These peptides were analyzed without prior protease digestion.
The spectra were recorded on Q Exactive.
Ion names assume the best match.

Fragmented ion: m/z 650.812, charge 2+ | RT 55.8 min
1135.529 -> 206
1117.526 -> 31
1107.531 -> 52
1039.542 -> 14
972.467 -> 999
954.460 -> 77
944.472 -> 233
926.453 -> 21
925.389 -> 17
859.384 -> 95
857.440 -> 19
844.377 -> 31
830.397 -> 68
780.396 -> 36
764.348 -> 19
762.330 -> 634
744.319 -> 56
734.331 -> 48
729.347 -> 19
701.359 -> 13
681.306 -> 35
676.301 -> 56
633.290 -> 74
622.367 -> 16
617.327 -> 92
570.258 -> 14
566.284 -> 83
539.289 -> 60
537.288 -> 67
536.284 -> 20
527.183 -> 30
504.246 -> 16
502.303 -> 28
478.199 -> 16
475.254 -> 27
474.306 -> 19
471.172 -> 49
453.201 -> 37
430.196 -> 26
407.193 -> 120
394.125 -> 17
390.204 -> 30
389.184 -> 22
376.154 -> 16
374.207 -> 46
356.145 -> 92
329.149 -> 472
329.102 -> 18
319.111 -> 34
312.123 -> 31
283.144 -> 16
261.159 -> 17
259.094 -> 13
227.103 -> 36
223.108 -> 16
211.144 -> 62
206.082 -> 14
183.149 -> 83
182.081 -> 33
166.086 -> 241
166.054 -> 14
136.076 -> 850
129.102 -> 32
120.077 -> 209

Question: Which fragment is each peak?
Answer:
136.076: imm(Y)
166.086: y1
183.149: internal-PI-CO
211.144: internal-PI
227.103: internal-PE
259.094: internal-EE
329.149: y2
356.145: internal-PEE
374.207: internal-PIY
389.184: b3-H2O
407.193: b3
430.196: b7(2+)
453.201: internal-PEEP
471.172: internal-DPEE
504.246: b4
539.289: y4
566.284: internal-PEEPI
633.290: b5
729.347: internal-PEEPIY
734.331: a6
744.319: b6-H2O
762.330: b6
859.384: b7
944.472: a8
954.460: b8-H2O
972.467: b8
1107.531: a9
1117.526: b9-H2O
1135.529: b9

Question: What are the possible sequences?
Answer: KYDPEEPIYF
Confidence: confident, 99%

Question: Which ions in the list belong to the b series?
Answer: b3, b4, b5, b6, b7, b8 and b9.

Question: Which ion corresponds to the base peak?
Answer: The ion b8 gives the peak at m/z 972.467; it corresponds to the first 8 residues (KYDPEEPI), charge 1+.

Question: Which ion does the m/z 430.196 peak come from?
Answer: m/z 430.196 is labelled b7(2+), which refers to the first 7 residues (KYDPEEP), charge 2+.

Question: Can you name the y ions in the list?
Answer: y1, y2 and y4.